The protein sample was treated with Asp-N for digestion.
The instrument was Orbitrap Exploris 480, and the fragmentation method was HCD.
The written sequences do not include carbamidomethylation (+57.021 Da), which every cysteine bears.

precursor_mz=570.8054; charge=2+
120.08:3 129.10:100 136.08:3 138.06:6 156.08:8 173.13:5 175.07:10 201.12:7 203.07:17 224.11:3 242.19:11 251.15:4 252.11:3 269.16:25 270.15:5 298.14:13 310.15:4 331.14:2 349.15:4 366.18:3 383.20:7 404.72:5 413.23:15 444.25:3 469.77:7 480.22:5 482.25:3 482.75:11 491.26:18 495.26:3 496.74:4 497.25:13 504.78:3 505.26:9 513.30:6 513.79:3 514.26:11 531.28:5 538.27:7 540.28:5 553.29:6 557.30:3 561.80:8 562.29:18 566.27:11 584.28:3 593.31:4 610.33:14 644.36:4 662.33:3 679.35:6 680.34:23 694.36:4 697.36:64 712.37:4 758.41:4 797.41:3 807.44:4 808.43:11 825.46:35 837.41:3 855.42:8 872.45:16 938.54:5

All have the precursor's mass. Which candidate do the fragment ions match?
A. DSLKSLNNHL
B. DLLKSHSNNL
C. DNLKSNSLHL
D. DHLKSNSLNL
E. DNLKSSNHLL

Option A, DSLKSLNNHL. Looking at matched b and y ions, we get 16 for A, 3 for B, 4 for C, 3 for D and 2 for E.

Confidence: 0.99
Interpreted peaks:
269.16 y2
383.20 y3
497.25 y4
610.33 y5
697.36 y6
825.46 y7
413.23 y7++
938.54 y8
469.77 y8++
203.07 b2
444.25 b4
531.28 b5
644.36 b6
758.41 b7
872.45 b8
505.26 b9++
251.15 y2-H2O
366.18 y3-NH3
480.22 y4-NH3
593.31 y5-NH3
679.35 y6-H2O
680.34 y6-NH3
807.44 y7-H2O
808.43 y7-NH3
404.72 y7-NH3++
504.78 y9-NH3++
298.14 b3-H2O
855.42 b8-NH3
496.74 b9-NH3++
175.07 a2
561.80 precursor-H2O++
562.29 precursor-NH3++
173.13 internal SL-CO
201.12 internal SL
224.11 internal NH-CO
242.19 internal LK
252.11 internal NH